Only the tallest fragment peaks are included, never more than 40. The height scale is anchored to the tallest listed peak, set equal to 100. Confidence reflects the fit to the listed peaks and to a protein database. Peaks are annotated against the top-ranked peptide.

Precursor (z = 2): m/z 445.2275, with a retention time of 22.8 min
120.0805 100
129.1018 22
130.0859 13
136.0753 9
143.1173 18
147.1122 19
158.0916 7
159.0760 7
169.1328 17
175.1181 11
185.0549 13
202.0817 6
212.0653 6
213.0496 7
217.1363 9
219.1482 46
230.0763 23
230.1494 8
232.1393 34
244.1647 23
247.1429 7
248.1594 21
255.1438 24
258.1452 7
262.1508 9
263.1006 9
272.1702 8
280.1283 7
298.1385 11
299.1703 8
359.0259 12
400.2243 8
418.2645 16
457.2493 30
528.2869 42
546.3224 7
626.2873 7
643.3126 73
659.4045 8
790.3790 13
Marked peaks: 175.1181: y1 +R; 232.1393: y2 +G; 643.3126: y6; 790.3790: y7 +F; 247.1429: b2 +VF; 158.0916: y1-NH3; 626.2873: y6-NH3; 219.1482: a2; 120.0805: imm F
Proposed sequence: VFPQEGGR [75%] or VFGTYFR [15%]

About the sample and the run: The sample comes from Mus musculus. Recorded for this sample: material: male germ cells; fraction: fraction 1. Protein digestion was performed with trypsin. The instrument was Q Exactive HF, and the fragmentation method was HCD.